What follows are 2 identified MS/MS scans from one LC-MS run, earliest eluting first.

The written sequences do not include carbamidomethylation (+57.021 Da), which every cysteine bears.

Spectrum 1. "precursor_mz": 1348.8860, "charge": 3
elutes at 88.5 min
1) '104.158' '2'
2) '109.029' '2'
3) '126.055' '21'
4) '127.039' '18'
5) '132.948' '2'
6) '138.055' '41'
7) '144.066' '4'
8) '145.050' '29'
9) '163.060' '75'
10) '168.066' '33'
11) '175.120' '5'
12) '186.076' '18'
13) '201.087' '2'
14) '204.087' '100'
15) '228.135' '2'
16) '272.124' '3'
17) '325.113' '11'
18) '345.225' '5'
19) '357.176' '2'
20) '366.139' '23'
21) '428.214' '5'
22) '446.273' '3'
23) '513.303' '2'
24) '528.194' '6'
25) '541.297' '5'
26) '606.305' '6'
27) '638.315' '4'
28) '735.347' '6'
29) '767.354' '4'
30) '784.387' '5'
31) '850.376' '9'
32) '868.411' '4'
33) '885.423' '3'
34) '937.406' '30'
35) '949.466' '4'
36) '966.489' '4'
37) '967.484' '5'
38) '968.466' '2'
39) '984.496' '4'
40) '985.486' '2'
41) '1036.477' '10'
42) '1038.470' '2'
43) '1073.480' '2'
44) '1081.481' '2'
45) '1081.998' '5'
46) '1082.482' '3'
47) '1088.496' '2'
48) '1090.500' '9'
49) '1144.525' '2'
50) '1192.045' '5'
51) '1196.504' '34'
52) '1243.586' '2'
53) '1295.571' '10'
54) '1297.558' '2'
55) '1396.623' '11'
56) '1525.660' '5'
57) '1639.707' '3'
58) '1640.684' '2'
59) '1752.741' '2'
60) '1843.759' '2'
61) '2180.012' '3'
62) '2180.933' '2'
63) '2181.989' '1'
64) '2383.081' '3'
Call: GVAEALN(HexNAc2Hex9)ETVCVSDECTGLR
Assignment confidence: good
Modifications: an N-glycan of composition HexNAc2Hex9 on N7
Calculated mass: 4043.6227 Da
From protein: Putative alpha-mannosidase (RchiOBHm_Chr2g0176471, A0A2P6S6P1)
Residues: 389-408
Precursor neutral mass: 4043.636 Da
Ions assigned: HexNAc fragment (138.055) | HexNAc fragment (144.066) | HexNAc-2H2O (168.066) | y1 (175.120) | HexNAc-H2O (186.076) | internal AE (201.087) | HexNAc (204.087) | b3 (228.135) | internal AEA (272.124) | y3 (345.225) | b4 (357.176) | HexHexNAc (366.139) | b5 (428.214) | y4 (446.273) | a6 (513.303) | Hex2HexNAc (528.194) | b6 (541.297) | y5 (606.305) | b7-NH3 (638.315) | y6 (735.347) | b8-NH3 (767.354) | b8 (784.387) | y7 (850.376) | b9-NH3 (868.411) | b9 (885.423) | y8 (937.406) | b10-H2O (966.489) | b10-NH3 (967.484) | b10 (984.496) | y9 (1036.477) | Y0(2+) (1090.500) | b11 (1144.525) | Y1(2+) (1192.045) | y10 (1196.504) | b12 (1243.586) | y11 (1295.571) | y12 (1396.623) | y13 (1525.660) | y14 (1639.707) | Y0 (2180.012) | Y1 (2383.081)

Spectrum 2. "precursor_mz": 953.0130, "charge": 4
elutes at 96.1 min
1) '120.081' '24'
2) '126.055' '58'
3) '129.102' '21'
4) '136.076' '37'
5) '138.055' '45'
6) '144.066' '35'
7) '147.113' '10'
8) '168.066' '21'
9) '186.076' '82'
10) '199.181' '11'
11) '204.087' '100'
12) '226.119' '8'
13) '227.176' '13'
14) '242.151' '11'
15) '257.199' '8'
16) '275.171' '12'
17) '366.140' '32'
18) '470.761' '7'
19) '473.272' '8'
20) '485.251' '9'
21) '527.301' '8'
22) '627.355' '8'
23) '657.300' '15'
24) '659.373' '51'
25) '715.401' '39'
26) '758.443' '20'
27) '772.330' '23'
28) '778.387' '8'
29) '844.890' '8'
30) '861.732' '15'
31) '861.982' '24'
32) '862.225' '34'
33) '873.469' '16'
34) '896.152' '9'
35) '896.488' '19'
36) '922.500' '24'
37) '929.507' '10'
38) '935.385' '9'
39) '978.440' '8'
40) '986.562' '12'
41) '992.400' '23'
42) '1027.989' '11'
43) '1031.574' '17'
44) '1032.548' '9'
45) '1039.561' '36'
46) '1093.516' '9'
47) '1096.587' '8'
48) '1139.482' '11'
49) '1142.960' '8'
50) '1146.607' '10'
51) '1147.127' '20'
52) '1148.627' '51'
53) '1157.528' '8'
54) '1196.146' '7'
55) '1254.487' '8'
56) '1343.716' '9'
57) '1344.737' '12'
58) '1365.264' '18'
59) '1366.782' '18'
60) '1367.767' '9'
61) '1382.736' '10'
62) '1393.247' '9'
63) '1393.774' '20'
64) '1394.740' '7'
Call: KKTDELPQLVTLPHPNLHGPEILDVPSTVQK, carrying O-linked sugar of composition HexNAc1Hex1 (+365.132 Da) at an undetermined site
Assignment confidence: good
Precursor neutral mass: 3808.023 Da
Ions assigned: b2(2+) (129.102) | HexNAc fragment (138.055) | HexNAc fragment (144.066) | y1 (147.113) | HexNAc-2H2O (168.066) | HexNAc-H2O (186.076) | internal IL-CO (199.181) | HexNAc (204.087) | internal PQ (226.119) | internal IL (227.176) | internal QL (242.151) | b2 (257.199) | y2 (275.171) | HexHexNAc (366.140) | b8(2+) (470.761) | b4 (473.272) | b9(2+) (527.301) | b11(2+) (627.355) | y6 (659.373) | b6 (715.401) | y7 (758.443) | Y0(4+) (861.732) | Y0(4+)+i (861.982) | Y0(4+)+2i (862.225) | y8 (873.469) | b24(3+) (896.152) | b24(3+)+i (896.488) | y17(2+) (922.500) | y9 (986.562) | b18(2+) (1031.574) | y19(2+) (1039.561) | y21(2+) (1146.607) | Y0(3+) (1148.627) | y22(2+) (1196.146) | b24(2+) (1343.716) | y25(2+) (1365.264) | b12 (1366.782) | y13 (1382.736) | b25(2+) (1393.247)

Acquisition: The proteins were cleaved with trypsin. Instrument used: Q Exactive.